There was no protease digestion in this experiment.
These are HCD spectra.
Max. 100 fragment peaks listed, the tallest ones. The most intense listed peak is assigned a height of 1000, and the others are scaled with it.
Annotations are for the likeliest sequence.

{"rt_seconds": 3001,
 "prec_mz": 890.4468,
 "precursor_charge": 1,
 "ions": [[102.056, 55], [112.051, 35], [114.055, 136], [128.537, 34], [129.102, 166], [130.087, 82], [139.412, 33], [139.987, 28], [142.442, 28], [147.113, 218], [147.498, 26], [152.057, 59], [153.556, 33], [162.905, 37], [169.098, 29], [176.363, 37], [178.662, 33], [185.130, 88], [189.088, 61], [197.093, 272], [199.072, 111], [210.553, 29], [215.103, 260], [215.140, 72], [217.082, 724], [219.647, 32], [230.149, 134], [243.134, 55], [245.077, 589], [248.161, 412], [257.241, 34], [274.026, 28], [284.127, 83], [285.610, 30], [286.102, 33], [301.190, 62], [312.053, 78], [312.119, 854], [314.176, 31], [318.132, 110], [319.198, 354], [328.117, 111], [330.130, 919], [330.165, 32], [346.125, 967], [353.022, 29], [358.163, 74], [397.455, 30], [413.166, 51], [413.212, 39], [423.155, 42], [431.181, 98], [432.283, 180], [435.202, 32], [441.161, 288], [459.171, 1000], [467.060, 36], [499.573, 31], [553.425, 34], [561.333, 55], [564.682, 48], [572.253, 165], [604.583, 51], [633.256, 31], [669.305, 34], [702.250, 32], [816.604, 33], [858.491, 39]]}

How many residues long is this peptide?
The peptide has 8 residues.

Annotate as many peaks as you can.
immonium E at 102.056; b1 at 114.055; y1-H2O at 129.102; y1 at 147.113; b2 at 215.103; y2-H2O at 230.149; y2 at 248.161; y3-H2O at 301.190; y3 at 319.198; int. TDE-H2O at 328.117; b3 at 330.130; int. TDE at 346.125; int. DEL at 358.163; a4 at 431.181; y4 at 432.283; b4-H2O at 441.161; b4 at 459.171; b5 at 572.253

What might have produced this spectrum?
[+42.0106]-ATDELATK (99%)